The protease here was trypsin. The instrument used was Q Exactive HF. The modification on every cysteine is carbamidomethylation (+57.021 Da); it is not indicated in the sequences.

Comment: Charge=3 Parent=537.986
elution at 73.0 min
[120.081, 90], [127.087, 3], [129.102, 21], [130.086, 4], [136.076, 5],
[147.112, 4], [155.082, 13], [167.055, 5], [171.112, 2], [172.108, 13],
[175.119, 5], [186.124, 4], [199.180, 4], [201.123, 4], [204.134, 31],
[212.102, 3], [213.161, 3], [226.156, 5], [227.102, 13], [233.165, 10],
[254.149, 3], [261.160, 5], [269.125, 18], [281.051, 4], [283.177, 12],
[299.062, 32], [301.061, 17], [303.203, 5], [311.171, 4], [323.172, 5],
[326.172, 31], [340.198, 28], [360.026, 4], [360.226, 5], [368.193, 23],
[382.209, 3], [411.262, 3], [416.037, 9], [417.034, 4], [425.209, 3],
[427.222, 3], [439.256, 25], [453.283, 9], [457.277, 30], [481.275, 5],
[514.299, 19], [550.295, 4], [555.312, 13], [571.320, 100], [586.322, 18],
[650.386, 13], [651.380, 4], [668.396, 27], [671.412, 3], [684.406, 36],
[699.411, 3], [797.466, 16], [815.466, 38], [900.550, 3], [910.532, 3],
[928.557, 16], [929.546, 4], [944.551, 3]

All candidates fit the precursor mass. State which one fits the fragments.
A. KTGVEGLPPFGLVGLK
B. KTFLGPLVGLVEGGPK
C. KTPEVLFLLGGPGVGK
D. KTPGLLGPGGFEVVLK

Pick C, KTPEVLFLLGGPGVGK.

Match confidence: 0.99
Fragment assignments: immonium F at 120.081 | internal GP-CO at 127.087 | y1-H2O at 129.102 | y1-NH3 at 130.086 | y1 at 147.112 | internal GP at 155.082 | internal LG at 171.112 | y2-H2O at 186.124 | y2 at 204.134 | internal GGP at 212.102 | internal VL at 213.161 | internal PE at 227.102 | internal LF-CO at 233.165 | internal PGV at 254.149 | internal LF at 261.160 | internal GGPG at 269.125 | y3 at 303.203 | internal GPGV at 311.171 | internal PEV at 326.172 | y4 at 360.226 | internal PEVL at 439.256 | y5 at 457.277 | y6 at 514.299 | b5 at 555.312 | y7 at 571.320 | internal PEVLF at 586.322 | b6-H2O at 650.386 | b6-NH3 at 651.380 | b6 at 668.396 | y8 at 684.406 | internal PEVLFL at 699.411 | b7-H2O at 797.466 | b7 at 815.466 | a8 at 900.550 | b8-H2O at 910.532 | b8 at 928.557 | y10 at 944.551